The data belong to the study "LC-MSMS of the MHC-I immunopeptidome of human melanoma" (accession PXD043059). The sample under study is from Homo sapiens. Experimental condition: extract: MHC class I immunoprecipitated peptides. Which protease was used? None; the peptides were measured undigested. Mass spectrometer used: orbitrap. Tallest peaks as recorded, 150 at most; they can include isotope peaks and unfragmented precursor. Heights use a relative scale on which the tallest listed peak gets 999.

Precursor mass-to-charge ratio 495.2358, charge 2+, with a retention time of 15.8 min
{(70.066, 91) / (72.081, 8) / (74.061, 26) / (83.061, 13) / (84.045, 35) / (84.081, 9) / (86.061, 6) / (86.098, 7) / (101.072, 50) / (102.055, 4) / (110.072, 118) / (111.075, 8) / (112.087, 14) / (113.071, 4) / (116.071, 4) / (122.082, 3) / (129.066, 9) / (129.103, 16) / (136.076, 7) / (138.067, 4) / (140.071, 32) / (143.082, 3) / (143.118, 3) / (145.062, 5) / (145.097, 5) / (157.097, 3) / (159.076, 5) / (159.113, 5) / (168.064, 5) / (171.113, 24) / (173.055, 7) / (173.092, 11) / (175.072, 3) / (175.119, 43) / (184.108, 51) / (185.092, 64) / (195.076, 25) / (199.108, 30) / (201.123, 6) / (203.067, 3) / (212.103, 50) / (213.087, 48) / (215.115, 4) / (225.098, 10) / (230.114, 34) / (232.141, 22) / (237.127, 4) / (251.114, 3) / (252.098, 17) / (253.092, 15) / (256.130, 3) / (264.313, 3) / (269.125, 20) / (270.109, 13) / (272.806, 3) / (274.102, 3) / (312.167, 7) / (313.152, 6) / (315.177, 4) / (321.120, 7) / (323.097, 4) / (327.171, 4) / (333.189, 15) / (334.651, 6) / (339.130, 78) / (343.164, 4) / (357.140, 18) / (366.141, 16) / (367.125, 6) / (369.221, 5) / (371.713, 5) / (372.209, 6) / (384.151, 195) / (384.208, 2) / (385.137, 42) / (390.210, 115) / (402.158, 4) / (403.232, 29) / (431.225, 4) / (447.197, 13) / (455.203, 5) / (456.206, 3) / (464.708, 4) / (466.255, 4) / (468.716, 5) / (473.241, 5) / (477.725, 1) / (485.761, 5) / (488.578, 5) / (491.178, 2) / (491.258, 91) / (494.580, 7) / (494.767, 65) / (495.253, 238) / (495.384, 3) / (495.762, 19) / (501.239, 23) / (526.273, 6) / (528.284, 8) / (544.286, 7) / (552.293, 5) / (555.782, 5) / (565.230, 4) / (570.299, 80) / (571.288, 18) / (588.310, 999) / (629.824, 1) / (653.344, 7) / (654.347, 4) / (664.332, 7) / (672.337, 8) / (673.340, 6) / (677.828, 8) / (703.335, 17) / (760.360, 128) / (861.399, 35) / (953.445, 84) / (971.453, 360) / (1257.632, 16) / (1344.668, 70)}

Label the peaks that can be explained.
175.119 y1, 232.141 y2, 333.189 y3, 390.210 y4, 491.258 y5, 588.310 y6, 703.335 y7, 760.360 y8, 861.399 y9, 230.114 b2, 402.158 b4, 215.115 y2-NH3, 315.177 y3-H2O, 237.127 y5-H2O²⁺, 570.299 y6-H2O, 571.288 y6-NH3, 343.164 y7-H2O²⁺, 212.103 b2-H2O, 213.087 b2-NH3, 269.125 b3-H2O, 270.109 b3-NH3, 384.151 b4-H2O, 385.137 b4-NH3, 101.072 a1, 145.062 internal GD-CO, 159.076 internal TG, 171.113 internal PT-CO, 173.055 internal GD, 199.108 internal PT, 256.130 internal PTG, 274.102 internal TGD, 70.066 immonium P, 74.061 immonium T, 84.045 immonium Q-NH3, 112.087 immonium R-NH3

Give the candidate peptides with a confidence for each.
QTGDPTGTGR 99%